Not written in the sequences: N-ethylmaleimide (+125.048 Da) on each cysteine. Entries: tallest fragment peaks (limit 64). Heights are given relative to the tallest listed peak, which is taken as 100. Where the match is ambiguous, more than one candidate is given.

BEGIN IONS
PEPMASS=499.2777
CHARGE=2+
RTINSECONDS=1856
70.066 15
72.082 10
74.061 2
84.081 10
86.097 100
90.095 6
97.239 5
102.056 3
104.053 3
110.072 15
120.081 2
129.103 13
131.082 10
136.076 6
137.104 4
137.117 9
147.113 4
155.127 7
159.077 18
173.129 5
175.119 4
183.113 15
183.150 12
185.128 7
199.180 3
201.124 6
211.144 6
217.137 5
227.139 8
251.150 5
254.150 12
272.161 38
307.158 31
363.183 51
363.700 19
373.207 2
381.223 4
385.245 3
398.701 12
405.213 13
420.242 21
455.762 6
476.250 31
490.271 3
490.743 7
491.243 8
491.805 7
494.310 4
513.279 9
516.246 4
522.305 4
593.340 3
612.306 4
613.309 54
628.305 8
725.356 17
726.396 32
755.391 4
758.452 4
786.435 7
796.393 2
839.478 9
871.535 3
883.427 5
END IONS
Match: SAILHAGYR(+10)
Assignment confidence: very strong, 99%
Modifications: a heavy SILAC label on R9; Chemical formula: C38[13C]6H70N10[15N]4O12; Mass error: +2.8 ppm; Explained intensity: 59%; Bonds covered: 7 of 8; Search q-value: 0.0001; Taxon: Drosophila melanogaster; Neutral mass: 996.541 Da
Peak assignments:
185.128 → y1
405.213 → y3
476.250 → y4
613.309 → y5
307.158 → y5++
726.396 → y6
363.700 → y6++
839.478 → y7
420.242 → y7++
455.762 → y8++
159.077 → b2
272.161 → b3
385.245 → b4
522.305 → b5
593.340 → b6
254.150 → b3-H2O
131.082 → a2
494.310 → a5
490.271 → prec-H2O++
251.150 → LH internal
86.097 → imm(L/I)
110.072 → imm(H)
136.076 → imm(Y)

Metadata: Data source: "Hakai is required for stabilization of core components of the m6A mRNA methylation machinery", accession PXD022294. The sample was taken from Drosophila melanogaster. Digestion protease: trypsin. MS2 spectra: HCD, acquired on Q Exactive Plus.